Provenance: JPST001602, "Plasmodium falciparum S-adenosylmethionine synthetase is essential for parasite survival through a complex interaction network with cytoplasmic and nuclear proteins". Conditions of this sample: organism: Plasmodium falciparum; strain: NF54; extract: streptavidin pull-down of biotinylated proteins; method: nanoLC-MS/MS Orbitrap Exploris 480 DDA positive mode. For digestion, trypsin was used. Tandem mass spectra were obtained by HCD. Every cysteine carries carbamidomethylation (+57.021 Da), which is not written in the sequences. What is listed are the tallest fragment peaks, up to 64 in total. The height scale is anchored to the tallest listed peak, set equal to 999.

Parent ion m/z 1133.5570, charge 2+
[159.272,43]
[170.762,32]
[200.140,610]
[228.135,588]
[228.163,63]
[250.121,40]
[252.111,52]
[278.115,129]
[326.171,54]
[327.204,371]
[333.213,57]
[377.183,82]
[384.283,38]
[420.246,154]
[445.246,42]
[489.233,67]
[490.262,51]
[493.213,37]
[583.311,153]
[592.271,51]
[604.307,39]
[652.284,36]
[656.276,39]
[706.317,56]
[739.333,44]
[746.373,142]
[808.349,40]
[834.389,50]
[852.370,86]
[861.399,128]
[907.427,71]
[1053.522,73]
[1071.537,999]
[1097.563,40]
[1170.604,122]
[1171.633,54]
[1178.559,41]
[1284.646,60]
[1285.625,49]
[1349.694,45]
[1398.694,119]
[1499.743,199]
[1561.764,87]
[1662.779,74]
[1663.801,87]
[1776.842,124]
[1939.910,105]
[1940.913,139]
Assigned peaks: 1071.537 is y9 | 200.140 is a2 | 228.135 is b2 | 327.204 is b3 | 1499.743 is y13 | 420.246 is y4 | 583.311 is y5 | 746.373 is y6 | 1940.913 is y16 isotope | 278.115 is internal YN | 861.399 is y7 | 1776.842 is y15 | 1170.604 is y10 | 1398.694 is y12 | 1939.910 is y16 | 377.183 is internal VYN | 1053.522 is y9-H2O | 489.233 is internal PIDY | 1284.646 is y11 | 333.213 is y3 | 326.171 is internal PID | 490.262 is b4 | 739.333 is internal PIDYYS | 1178.559 is b10-NH3 | 250.121 is internal YN-CO | 604.307 is b5
Peptide call: NIVYNYTNNVPIDYYSSVK [99%]
Share of listed intensity explained: 80%
Precursor neutral mass: 2265.099 Da